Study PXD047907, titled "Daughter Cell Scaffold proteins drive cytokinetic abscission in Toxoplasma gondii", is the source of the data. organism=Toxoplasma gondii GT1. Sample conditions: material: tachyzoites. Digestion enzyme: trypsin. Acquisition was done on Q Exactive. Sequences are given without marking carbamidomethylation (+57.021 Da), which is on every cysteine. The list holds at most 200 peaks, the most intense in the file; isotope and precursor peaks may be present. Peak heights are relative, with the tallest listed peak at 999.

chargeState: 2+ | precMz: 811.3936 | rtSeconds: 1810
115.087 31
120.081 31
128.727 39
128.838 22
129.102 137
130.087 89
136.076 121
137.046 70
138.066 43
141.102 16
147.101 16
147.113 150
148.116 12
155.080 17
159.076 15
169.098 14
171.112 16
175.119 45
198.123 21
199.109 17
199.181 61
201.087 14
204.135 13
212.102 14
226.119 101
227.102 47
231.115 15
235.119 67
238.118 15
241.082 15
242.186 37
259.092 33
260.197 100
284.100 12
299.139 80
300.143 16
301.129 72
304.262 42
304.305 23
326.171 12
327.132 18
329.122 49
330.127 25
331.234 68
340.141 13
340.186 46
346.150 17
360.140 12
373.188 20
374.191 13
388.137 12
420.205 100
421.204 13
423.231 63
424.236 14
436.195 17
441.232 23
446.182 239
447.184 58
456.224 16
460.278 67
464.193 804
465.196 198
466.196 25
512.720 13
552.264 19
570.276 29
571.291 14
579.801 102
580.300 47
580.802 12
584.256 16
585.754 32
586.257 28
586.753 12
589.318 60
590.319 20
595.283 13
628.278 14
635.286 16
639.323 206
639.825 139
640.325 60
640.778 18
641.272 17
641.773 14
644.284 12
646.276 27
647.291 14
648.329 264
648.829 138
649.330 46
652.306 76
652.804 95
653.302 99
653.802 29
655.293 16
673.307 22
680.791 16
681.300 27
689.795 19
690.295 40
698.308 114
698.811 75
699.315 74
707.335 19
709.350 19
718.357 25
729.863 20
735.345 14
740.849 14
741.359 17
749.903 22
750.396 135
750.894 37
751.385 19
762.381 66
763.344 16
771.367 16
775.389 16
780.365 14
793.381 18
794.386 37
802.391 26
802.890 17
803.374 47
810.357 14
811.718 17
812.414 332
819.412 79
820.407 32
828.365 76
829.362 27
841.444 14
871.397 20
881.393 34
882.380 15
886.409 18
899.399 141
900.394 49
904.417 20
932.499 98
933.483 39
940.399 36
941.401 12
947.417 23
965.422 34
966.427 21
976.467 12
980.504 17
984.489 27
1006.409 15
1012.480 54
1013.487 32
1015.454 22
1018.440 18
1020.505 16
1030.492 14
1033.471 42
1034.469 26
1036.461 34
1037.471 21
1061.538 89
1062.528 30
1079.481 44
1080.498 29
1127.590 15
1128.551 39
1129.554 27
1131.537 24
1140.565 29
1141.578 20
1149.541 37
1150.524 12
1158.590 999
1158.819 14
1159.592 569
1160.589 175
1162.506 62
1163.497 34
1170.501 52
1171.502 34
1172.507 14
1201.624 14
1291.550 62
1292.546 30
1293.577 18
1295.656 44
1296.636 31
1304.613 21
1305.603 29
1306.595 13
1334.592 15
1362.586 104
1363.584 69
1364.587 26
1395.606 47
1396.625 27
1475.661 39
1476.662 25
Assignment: YYHPELTEEEALK [very high, 99%]
PTMs: none
Molecular formula: C74H108N16O25
Monoisotopic mass: 1620.7672 Da
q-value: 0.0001
Organism: Toxoplasma gondii
Measured neutral mass: 1620.773 Da
Order not fixed by the main ion series: none
What each peak is: y10 (1158.590), b3 (464.193), y10 13C (1159.592), y11 2+ (648.329), b3-H2O (446.182), y11-H2O 2+ (639.323), b3 13C (465.196), y10 13C2 (1160.589), y1 (147.113), y11-H2O 2+ 13C (639.825), y11 2+ 13C (648.829), y1-H2O (129.102), immonium Y (136.076), b11 (1362.586), y10 2+ (579.801), y2 (260.197), y8 (932.499), y1-NH3 (130.087), y9 (1061.538), a2 (299.139), y7 (819.412), int. YH (301.129), b11 13C (1363.584), y3 (331.234), y4 (460.278), int. HP (235.119), b10 (1291.550), b9 (1162.506), y11-H2O 2+ 13C2 (640.325), y5 (589.318), b3-H2O 13C (447.184), int. PE (227.102), y10 2+ 13C (580.300), b6 (803.374), y11 2+ 13C2 (649.330), int. PEL (340.186), y11 (1295.656), b8 (1033.471), b5 (690.295), b12 (1475.661), y2-H2O (242.186), int. EE (259.092), b10 13C (1292.546), int. PELTE (570.276), y10-H2O (1140.565), b10 2+ (646.276), parent-H2O 2+ (802.391), b11 13C2 (1364.587), b8 13C (1034.469), b12 13C (1476.662), y6 (718.357), b3 13C2 (466.196), int. PELT (441.232), b8-H2O (1015.454), b7 (904.417), y10-H2O 13C (1141.578), y12 2+ (729.863), y5 13C (590.319), b7-H2O (886.409), b2 (327.132), int. PE-CO (199.109), a3 (436.195), parent-H2O 2+ 13C (802.890), a2 13C (300.143), a11 (1334.592), int. EE-H2O (241.082), int. EA (201.087), y10-NH3 2+ (571.291), y1 13C (148.116), y10 2+ 13C2 (580.802), int. EEE (388.137), int. TEE (360.140)